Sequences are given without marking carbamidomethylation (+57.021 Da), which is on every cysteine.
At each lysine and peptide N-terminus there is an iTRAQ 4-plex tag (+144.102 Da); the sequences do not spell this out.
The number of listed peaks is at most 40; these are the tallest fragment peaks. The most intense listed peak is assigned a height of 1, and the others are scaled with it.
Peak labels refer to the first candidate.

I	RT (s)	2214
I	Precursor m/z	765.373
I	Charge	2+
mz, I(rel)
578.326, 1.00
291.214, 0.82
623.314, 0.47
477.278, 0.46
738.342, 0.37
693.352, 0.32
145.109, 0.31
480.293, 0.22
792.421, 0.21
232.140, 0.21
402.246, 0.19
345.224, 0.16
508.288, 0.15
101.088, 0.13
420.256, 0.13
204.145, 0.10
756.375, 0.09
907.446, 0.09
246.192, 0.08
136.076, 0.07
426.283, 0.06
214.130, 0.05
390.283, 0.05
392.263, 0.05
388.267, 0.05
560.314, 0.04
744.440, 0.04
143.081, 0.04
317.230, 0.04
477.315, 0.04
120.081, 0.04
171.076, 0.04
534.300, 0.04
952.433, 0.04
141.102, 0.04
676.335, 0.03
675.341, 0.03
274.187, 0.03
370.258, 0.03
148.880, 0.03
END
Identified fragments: 291.214 is y1, 420.256 is y2, 477.278 is y3, 578.326 is y4, 693.352 is y5, 792.421 is y6, 907.446 is y7, 232.140 is b1, 345.224 is b2, 508.288 is b3, 623.314 is b4, 738.342 is b5, 952.433 is b7, 274.187 is y1-NH3, 402.246 is y2-H2O, 560.314 is y4-H2O, 675.341 is y5-H2O, 204.145 is a1, 317.230 is a2, 480.293 is a3, 756.375 is parent-H2O(2+), 136.076 is Y immonium, 145.109 is intact tag
Peptide call: SLYDDVDTGEK (fairly confident)
PTMs: only the fixed ones; Chemical formula: C60[13C]6H104N14[15N]2O25; Intensity explained: 87%; Taxon: Homo sapiens

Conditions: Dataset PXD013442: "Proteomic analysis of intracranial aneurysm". The sample material stems from Homo sapiens. Experimental condition: material: brain vessel tissue; groups in itraq mix: control and three intracranial aneurysm subgroups (pooled). Digestion protease: trypsin. Instrument: LTQ Orbitrap, HCD.